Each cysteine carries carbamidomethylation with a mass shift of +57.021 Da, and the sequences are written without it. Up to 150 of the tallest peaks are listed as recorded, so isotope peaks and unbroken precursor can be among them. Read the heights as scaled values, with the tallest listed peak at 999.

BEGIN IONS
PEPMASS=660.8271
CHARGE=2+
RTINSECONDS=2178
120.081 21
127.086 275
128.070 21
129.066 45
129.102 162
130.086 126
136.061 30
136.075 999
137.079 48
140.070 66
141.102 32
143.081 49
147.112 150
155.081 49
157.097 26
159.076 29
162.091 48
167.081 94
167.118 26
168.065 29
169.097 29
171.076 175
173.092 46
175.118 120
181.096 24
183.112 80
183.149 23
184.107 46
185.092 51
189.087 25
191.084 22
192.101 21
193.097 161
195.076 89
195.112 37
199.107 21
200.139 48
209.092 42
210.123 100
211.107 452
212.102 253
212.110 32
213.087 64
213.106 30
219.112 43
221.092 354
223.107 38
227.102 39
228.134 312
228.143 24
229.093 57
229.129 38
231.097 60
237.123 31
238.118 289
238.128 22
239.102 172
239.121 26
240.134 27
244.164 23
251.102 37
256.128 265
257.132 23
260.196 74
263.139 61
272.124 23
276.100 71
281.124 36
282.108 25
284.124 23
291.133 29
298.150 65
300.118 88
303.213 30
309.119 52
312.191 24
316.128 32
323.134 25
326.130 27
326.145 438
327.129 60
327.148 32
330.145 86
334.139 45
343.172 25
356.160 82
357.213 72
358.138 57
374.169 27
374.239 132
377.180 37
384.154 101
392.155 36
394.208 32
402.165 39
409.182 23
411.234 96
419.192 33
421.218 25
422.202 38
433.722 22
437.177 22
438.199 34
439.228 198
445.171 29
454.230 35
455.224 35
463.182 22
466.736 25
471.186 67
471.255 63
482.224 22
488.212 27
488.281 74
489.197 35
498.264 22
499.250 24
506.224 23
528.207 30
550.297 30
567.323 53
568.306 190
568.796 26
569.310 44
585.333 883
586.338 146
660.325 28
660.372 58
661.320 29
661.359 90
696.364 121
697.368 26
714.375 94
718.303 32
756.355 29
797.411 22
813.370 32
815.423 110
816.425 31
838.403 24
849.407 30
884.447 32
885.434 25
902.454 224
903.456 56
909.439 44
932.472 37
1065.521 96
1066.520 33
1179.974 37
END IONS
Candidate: [Delta:H(2)C(2)]-QTYSTEPNNLK
Confidence: good
Could also be: nothing close
Mods: an acetaldehyde adduct on the N-terminus; Theoretical neutral mass: 1319.6357 Da; Error: +3.0 ppm; Intensity explained: 60%; Cleavages seen: 10 of 10; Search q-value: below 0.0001; Protein match: Large ribosomal subunit protein eL28 (RPL28, P46779); Protein's organism: Homo sapiens; Neutral mass: 1319.640 Da; Residues the ladder does not order: none
Peak assignments: y(1) = 147.112, y(2) = 260.196, y(3) = 374.239, y(4) = 488.281, y(5) = 585.333, y(6) = 714.375, y(7) = 815.423, y(8) = 902.454, y(9) = 1065.521, b(1) = 155.081, b(2) = 256.128, b(3) = 419.192, b(4) = 506.224, y(1)-H2O = 129.102, y(1)-NH3 = 130.086, y(3)-NH3 = 357.213, y(4)-NH3 = 471.255, y(5)-NH3 = 568.306, y(6)-H2O = 696.364, y(7)-H2O = 797.411, y(8)-H2O = 884.447, y(8)-NH3 = 885.434, b(2)-H2O = 238.118, b(2)-NH3 = 239.102, b(3)-NH3 = 402.165, b(4)-H2O = 488.212, b(4)-NH3 = 489.197, b(6)-H2O = 718.303, a(1) = 127.086, a(2) = 228.134, int(ST-H2O) = 171.076, int(PN-CO) = 184.107, int(ST) = 189.087, int(EP-CO) = 199.107, int(EP-H2O) = 209.092, int(PN) = 212.102, int(TE-H2O) = 213.087, int(YS-CO) = 223.107, int(EP) = 227.102, int(NN) = 229.093, int(TE) = 231.097, int(YS) = 251.102, int(PNN) = 326.145, int(PNNL) = 439.228, imm. Y = 136.075, imm. Y 13C = 137.079, int(PN) 13C = 213.106, b(2)-H2O 13C = 239.121, b(2) 13C = 257.132, int(PNN) 13C = 327.148, y(5)-NH3 13C = 569.310, y(5) 13C = 586.338, y(6)-H2O 13C = 697.368, y(7) 13C = 816.425, y(8) 13C = 903.456, y(9) 13C = 1066.520

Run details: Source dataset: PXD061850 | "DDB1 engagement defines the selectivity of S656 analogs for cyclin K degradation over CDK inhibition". Derived from Homo sapiens. The study characterises S656, a molecular glue degrader that drives CRL4-dependent degradation of cyclin K, found in a phenotypic screen of primary acute myeloid leukemia specimens. Whole-proteome mass spectrometry compared OCI-AML5 cells treated for 5 hours with 8 µM S656 or DMSO vehicle in biological triplicate. Experimental condition: strain: OCI-AML5; material: cells. Enzyme: trypsin. Data were collected with HCD fragmentation on Q Exactive HF.